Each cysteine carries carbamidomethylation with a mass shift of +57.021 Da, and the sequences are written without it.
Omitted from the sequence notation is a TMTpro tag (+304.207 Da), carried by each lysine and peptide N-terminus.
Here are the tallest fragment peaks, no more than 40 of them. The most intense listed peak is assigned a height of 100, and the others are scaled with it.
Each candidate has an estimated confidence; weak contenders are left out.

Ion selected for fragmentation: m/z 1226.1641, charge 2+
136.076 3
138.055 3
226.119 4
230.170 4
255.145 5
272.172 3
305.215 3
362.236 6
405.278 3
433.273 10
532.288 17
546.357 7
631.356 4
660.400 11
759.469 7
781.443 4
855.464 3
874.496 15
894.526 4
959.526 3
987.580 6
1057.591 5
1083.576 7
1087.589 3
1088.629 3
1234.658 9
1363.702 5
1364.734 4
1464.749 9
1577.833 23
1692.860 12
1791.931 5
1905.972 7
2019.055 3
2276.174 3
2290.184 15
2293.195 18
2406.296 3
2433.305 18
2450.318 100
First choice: GALNVDLTEFQTNLVPYPR (high)
PTMs: only the fixed ones
Formula: C105[13C]7H176N26[15N]2O33
Monoisotopic mass: 2450.3130 Da
Matched intensity: 49%
Specificity: one end was not made by the enzyme
Order not shown by the fragments: T12-L14, P16-Y17, P18-R19
Ion assignments:
136.076 3 Y immonium
138.055 3 unassigned
226.119 4 unassigned
230.170 4 unassigned
255.145 5 y2-17
272.172 3 y2
305.215 3 intact tag
362.236 6 b1
405.278 3 a2
433.273 10 b2
532.288 17 y4
546.357 7 b3
631.356 4 y5
660.400 11 b4
759.469 7 b5
781.443 4 unassigned
855.464 3 unassigned
874.496 15 b6
894.526 4 unassigned
959.526 3 y8
987.580 6 b7
1057.591 5 unassigned
1083.576 7 unassigned
1087.589 3 y9
1088.629 3 b8
1234.658 9 y10
1363.702 5 y11
1364.734 4 b10
1464.749 9 y12
1577.833 23 y13
1692.860 12 y14
1791.931 5 y15
1905.972 7 y16
2019.055 3 y17
2276.174 3 unassigned
2290.184 15 unassigned
2293.195 18 unassigned
2406.296 3 unassigned
2433.305 18 unassigned
2450.318 100 unassigned

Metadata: This sample is of Rattus norvegicus origin. Proteins were proteolysed with trypsin. These spectra were measured on Q Exactive HF.